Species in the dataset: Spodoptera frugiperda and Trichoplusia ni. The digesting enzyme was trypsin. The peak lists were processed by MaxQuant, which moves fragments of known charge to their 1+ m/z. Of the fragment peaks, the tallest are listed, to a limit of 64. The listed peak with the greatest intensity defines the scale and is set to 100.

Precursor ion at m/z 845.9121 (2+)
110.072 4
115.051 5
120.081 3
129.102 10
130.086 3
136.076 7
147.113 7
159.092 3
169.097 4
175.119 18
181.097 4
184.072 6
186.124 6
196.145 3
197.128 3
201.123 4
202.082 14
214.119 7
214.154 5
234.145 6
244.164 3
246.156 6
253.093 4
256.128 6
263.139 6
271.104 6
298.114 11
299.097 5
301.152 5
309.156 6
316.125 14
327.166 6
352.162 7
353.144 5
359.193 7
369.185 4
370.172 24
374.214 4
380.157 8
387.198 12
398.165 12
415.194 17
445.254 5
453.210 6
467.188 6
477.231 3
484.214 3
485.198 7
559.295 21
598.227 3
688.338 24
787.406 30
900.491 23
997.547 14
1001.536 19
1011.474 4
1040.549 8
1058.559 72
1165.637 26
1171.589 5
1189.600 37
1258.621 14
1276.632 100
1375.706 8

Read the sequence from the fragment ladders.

Converting the precursor at m/z 845.9121 (2+) to neutral mass gives 1689.810 Da.

For the y series, read from the C-terminus and start from water plus a proton (19.018):
y1 175.119: +156.101 = R
y2 246.156: +71.037 = A
y3 374.214: +128.058 = Q
y4 445.254: +71.040 = A
y5 559.295: +114.041 = N
y6 688.338: +129.043 = E
y7 787.406: +99.068 = V
y8 900.491: +113.085 = L/I
y9 1001.536: +101.045 = T
y10 1058.559: +57.023 = G
y11 1189.600: +131.041 = M
y12 1276.632: +87.032 = S
y13 1375.706: +99.074 = V
Last y -> MH+ (whole peptide): 315.11 = maybe E + W; order not shown

The b ladder begins at 1.007 (a proton) and is read from the N-terminus:
b 115.051: +114.044 = a mass that would fit N, or G + G
b 202.082: +87.031 = S
b 316.125: +114.043 = N
b 415.194: +99.069 = V

The steps fix <gap 114.044>SNVSMGTLVENAQAR, where a mass stands for residues that they leave open. L is written for L/I.

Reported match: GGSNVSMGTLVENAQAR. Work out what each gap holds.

GG weighs 114.043, for the gap of 114.044.
Total: 1689.810 Da calculated, 1689.810 Da from the precursor.

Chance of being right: 0.99
Peak identities: {"b2+": 115.051, "y1+": 175.119, "b3-H2O+": 184.072, "int(NV-CO)": 186.124, "b3+": 202.082, "int(NV)": 214.119, "y2+": 246.156, "b4-H2O+": 298.114, "b4-NH3+": 299.097, "int(SNV)": 301.152, "b4+": 316.125, "y3+": 374.214, "a5+": 387.198, "b5-NH3+": 398.165, "b5+": 415.194, "y4+": 445.254, "b6-H2O+": 484.214, "b6-NH3+": 485.198, "y5+": 559.295, "y6+": 688.338, "y7+": 787.406, "y8+": 900.491, "y9+": 1001.536, "y10-H2O+": 1040.549, "y10+": 1058.559, "y11-H2O+": 1171.589, "y11+": 1189.600, "y12-H2O+": 1258.621, "y12+": 1276.632, "y13+": 1375.706}